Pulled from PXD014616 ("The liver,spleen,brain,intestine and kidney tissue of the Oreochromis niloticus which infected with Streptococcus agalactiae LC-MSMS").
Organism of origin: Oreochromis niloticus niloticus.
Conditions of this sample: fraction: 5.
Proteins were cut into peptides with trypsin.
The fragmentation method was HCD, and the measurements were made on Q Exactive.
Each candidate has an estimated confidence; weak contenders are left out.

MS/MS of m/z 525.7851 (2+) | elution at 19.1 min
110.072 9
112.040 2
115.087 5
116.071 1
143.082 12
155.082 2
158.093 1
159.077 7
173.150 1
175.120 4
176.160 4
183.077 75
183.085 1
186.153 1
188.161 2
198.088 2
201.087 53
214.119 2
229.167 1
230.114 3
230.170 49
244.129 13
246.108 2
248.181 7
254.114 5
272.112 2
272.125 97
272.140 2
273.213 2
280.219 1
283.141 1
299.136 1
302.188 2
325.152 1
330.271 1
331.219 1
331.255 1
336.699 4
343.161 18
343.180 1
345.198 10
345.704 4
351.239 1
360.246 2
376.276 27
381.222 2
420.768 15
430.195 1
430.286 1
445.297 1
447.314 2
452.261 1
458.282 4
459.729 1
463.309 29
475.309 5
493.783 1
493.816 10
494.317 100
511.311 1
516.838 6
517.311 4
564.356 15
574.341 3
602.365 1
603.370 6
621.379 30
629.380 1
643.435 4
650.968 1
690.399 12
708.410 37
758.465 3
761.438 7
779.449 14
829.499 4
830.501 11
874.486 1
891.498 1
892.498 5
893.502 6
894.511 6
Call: [Acetyl]-SAAASGTSK[TMT6plex], probability 99%
Modifications: acetylation on the N-terminus and a TMT 6/10/11-plex tag on K9
Theoretical neutral mass: 1049.5556 Da
Mass error: +0.1 ppm
Intensity explained: 66%
Backbone bonds with an ion: 7 of 8
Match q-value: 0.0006
Explained peaks:
115.087,int(AA-CO)
143.082,int(AA)
159.077,int(AS)
183.077,b2-H2O
201.087,b2
214.119,int(AAA)
230.114,int(AAS)
230.170,tag ion
244.129,a3
246.108,int(SGT)
254.114,b3-H2O
272.125,b3
302.188,y4-H2O++
325.152,b4-H2O
343.161,b4
345.704,y5-H2O++
376.276,y1
381.222,y6-H2O++
430.195,b5
445.297,y2-H2O
452.261,y8-H2O++
463.309,y2
564.356,y3
603.370,y4-H2O
621.379,y4
690.399,y5-H2O
708.410,y5
761.438,y6-H2O
779.449,y6